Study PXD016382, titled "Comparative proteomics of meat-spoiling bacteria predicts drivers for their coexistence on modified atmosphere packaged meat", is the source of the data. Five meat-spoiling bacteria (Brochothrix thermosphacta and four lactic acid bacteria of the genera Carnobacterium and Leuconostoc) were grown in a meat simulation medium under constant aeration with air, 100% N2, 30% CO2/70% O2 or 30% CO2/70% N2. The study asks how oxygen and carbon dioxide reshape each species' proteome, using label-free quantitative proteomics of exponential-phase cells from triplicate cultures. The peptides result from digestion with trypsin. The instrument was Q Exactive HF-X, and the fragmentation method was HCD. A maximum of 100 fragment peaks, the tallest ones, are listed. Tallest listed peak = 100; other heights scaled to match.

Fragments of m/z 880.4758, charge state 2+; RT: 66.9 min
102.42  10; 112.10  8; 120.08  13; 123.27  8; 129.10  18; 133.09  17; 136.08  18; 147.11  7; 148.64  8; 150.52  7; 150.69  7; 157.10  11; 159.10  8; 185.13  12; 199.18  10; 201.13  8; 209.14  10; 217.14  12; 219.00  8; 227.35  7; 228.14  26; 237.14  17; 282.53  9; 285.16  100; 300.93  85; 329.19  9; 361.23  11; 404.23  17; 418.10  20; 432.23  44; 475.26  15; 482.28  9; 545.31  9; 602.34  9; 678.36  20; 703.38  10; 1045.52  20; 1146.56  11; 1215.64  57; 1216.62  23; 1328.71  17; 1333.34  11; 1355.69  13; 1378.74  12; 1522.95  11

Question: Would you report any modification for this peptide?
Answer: Yes. Modification list: carbamylation on the N-terminus.

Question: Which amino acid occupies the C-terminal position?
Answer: K = lysine.

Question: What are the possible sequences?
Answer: (+43.01)-LAGFIGLDQVDIQEAK (90%)

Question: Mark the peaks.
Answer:
y1 147.11
y4 475.26
y9 1045.52
y11 1215.64
y12 1328.71
b1 157.10
b2 228.14
b3 285.16
b4 432.23
b5 545.31
b6 602.34
y2-NH3 201.13
y3-H2O 329.19
a1 129.10
a4 404.23
imm F 120.08